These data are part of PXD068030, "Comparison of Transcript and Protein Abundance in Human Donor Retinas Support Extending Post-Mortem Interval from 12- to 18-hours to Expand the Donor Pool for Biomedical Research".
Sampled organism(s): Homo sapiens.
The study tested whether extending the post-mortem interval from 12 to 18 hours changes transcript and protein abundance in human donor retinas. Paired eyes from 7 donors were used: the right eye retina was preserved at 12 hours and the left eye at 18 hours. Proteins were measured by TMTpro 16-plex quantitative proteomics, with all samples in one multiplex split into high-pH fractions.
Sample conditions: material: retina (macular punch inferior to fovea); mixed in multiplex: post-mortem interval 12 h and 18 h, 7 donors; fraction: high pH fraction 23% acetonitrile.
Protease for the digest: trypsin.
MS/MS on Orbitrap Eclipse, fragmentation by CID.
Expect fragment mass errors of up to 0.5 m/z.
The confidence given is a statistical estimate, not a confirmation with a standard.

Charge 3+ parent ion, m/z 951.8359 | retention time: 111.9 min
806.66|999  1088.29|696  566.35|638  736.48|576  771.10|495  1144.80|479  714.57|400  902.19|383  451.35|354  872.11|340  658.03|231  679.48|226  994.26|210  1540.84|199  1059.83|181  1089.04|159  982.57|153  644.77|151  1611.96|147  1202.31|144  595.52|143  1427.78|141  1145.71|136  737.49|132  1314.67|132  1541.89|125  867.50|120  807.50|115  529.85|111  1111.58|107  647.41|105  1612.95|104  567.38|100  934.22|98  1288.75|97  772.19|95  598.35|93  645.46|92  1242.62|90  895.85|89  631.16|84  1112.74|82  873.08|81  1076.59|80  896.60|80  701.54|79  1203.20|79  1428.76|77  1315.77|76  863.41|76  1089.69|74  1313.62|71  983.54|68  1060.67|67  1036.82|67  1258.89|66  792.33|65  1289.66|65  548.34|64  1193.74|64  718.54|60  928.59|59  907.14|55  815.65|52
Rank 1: [TMTpro]-QVDPLNEDVLLAMEDMGLDK[TMTpro] (0.99)
Modifications: a TMTpro tag on the N-terminus and a TMTpro tag on K20
Chemical formula: C111[13C]14H207N25[15N]4O41S2
Theoretical neutral mass: 2852.4797 Da
Matched intensity: 71%
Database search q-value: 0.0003
Species: Homo sapiens
Precursor neutral mass: 2852.486 Da
Order taken from the database: Q1-D3, P4-V9
Fragment annotation:
mz,ion
451.35,y1
548.34,y2-H2O
566.35,y2
567.38,y2 isotope
647.41,b3
679.48,y3
714.57,b10++
718.54,y4-H2O
736.48,y4
737.49,y4 isotope
771.10,b11++
806.66,b12++
867.50,y5
872.11,b13++
982.57,y6
983.54,y6 isotope
994.26,b15++
1059.83,b16++
1088.29,b17++
1111.58,y7
1112.74,y7 isotope
1144.80,b18++
1202.31,b19++ or y19-H2O++
1242.62,y8
1313.62,y9
1314.67,b9
1315.77,b9 isotope
1427.78,b10
1428.76,b10 isotope
1540.84,b11
1541.89,b11 isotope
1611.96,b12
1612.95,b12 isotope